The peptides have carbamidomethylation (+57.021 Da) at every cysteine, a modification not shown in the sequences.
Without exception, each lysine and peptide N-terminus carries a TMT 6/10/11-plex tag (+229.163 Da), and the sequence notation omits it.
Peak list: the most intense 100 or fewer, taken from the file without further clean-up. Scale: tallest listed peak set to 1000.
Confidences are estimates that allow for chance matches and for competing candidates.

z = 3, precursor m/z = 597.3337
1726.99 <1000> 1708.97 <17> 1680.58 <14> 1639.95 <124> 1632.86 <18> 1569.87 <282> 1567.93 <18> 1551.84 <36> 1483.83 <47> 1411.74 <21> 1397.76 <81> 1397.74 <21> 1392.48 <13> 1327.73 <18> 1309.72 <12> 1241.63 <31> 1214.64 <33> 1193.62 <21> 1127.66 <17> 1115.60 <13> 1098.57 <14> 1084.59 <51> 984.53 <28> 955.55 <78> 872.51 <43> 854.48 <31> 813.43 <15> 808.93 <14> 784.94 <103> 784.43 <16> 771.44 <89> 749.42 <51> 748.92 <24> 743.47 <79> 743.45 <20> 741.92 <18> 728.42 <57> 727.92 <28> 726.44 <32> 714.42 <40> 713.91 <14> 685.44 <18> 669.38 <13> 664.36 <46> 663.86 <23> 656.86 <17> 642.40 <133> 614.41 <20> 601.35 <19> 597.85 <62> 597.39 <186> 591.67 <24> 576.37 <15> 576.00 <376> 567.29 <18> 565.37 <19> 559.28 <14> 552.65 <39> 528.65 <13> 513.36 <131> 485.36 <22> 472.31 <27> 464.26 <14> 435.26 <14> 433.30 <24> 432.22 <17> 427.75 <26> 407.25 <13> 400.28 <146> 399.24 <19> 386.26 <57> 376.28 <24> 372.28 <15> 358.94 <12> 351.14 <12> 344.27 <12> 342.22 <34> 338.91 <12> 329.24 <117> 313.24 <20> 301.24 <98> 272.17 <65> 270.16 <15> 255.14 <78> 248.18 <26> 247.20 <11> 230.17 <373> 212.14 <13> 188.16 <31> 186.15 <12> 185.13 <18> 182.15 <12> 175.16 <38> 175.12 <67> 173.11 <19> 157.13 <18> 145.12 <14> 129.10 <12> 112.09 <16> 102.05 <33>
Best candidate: VALEEM[Oxidation]ENKPR
Confidence in the match: 0.99
Lower-ranked matches: n/a
PTMs: oxidation on M6
Chemical formula: C71[13C]8H134N18[15N]2O24S
Cleavages seen: 9 of 10
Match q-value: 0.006
Protein match: E3 ubiquitin-protein ligase UBR4 (Ubr4, A2AN08)
Location: 4859-4869
Organism: Mus musculus
Neutral mass: 1788.979 Da
Order not shown by the fragments: N8-K9
Labelled peaks:
- 102.05: E immonium
- 112.09: R-NH3 immonium
- 175.12: y1
- 230.17: intact tag
- 255.14: y2-NH3
- 272.17: y2
- 301.24: a1
- 329.24: b1
- 372.28: a2
- 400.28: b2
- 427.75: y5-H2O 2+
- 485.36: a3
- 513.36: b3
- 576.00: prec-CH4SO 3+
- 601.35: internal ENK
- 614.41: a4
- 642.40: b4
- 726.44: y4-NH3
- 743.45: a5
- 743.47: y4
- 771.44: b5
- 854.48: b6-CH4SO
- 872.51: y5
- 955.55: y6-CH4SO
- 1084.59: y7-CH4SO
- 1397.76: y10-CH4SO

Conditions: Species: Mus musculus. Recorded for this sample: strain: C57BL/6J; genotype: wild type. Protease: trypsin. MS instrument: Orbitrap Fusion Lumos.